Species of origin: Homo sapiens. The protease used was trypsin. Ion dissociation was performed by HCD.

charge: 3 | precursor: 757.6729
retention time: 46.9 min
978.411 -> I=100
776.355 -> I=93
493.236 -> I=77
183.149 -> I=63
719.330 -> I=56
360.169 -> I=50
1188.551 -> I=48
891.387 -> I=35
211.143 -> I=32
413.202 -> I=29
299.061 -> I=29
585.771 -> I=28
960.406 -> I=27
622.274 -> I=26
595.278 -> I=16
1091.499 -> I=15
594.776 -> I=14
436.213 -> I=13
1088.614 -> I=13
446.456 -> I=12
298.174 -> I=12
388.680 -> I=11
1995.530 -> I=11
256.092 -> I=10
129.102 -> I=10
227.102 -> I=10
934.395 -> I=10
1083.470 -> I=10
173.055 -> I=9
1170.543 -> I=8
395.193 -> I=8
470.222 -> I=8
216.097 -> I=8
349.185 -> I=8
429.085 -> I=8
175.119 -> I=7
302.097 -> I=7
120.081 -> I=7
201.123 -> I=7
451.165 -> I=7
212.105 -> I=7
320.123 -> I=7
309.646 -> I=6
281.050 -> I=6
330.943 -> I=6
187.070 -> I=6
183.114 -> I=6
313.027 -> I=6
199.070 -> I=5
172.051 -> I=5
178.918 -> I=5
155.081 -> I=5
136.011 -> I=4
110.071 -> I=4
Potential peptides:
1. DGESLSYSMLPLSDGPEGSSSR (confidence 99%)
Mods: none | Calculated mass: 2270.0009 Da | Precursor error: -1.8 ppm | From protein: ZZ-type zinc finger-containing protein 3 (ZZZ3, Q8IYH5) | Position in protein: 613-634 | Organism: Homo sapiens | Measured neutral mass: 2269.997 Da | Residues whose order the peaks leave open: D1-G2, S4-L10
Marked peaks: internal-GP 155.08 | b_2 173.06 | y_1 175.12 | internal-SL-H2O 183.11 | internal-LP-CO 183.15 | internal-GE 187.07 | internal-SL 201.12 | internal-LP 211.14 | internal-PE 227.10 | internal-PLS 298.17 | b_3 302.10 | y_3 349.19 | y_7^2+ 360.17 | y_8^2+ 388.68 | internal-PLSD 413.20 | y_4 436.21 | internal-PLSDG 470.22 | y_5 493.24 | y_12-H2O^2+ 585.77 | y_12^2+ 594.78 | y_12^2+ iso1 595.28 | y_6 622.27 | y_7 719.33 | y_8 776.36 | y_9 891.39 | y_10-H2O 960.41 | y_10 978.41 | b_10 1083.47 | y_11 1091.50 | y_12-H2O 1170.54 | y_12 1188.55